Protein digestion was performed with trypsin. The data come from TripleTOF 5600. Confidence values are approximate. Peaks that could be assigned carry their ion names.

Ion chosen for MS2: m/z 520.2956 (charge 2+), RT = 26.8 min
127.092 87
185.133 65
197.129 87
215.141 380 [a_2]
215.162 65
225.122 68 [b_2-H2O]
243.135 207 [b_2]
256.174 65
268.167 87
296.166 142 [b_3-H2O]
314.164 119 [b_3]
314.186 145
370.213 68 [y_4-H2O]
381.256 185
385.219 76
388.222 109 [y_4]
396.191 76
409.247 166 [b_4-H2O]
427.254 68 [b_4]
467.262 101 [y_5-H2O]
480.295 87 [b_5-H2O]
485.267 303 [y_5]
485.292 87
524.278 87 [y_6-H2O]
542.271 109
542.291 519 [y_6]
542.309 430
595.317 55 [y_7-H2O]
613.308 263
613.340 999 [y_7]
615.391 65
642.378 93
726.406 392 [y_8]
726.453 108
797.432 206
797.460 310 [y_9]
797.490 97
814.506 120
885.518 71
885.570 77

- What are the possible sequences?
  ELALAGPPGSK
Posterior probability: 0.99

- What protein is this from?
  Transmembrane protein 214-B (Zm00014a_002599, A0A3L6FJC1, Zea mays), residues 408 to 418; the same sequence is also encoded elsewhere (other genes: 3).